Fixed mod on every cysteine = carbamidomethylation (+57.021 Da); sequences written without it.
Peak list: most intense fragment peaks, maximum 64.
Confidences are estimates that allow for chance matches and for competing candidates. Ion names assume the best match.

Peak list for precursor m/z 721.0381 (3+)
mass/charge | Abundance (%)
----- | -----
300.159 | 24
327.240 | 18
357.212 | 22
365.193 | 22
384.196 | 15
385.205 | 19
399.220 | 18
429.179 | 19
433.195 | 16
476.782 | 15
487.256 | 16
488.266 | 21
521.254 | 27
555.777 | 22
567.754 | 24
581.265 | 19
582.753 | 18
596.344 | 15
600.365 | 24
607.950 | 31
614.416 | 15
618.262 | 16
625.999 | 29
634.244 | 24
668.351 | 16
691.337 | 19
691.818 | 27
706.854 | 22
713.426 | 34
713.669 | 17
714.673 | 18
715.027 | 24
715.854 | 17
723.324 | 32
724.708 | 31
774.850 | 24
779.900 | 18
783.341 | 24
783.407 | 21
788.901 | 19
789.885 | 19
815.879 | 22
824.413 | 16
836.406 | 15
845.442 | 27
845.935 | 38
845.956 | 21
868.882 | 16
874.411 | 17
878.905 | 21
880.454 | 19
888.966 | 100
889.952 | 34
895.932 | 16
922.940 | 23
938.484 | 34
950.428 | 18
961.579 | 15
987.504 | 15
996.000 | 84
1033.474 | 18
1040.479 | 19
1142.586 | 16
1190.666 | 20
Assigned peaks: {"614.416": "y6", "788.901": "y14 2+", "845.442": "y15 2+", "888.966": "y16 2+", "938.484": "y17 2+", "996.000": "y18 2+", "385.205": "b4", "715.854": "y13-NH3 2+", "779.900": "y14-H2O 2+", "880.454": "y16-NH3 2+", "987.504": "y18-NH3 2+", "357.212": "a4", "715.027": "parent-H2O 3+"}
Candidate peptides: {"GIDVSLEEEHSVHDVAALLK": "90%"}
Modified residues: none
Precursor mass error: -6.4 ppm
Bond coverage: 6 of 19
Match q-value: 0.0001
Residues the ladder does not order: G1-I2, E7-D14, V15-K20

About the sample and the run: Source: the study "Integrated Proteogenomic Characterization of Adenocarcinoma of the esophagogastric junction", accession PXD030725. The sample material stems from Homo sapiens. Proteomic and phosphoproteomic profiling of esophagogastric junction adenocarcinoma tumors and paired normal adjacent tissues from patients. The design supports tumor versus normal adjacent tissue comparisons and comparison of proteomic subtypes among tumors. Digestion of the proteins employed trypsin. For these measurements the instrument was autoflex.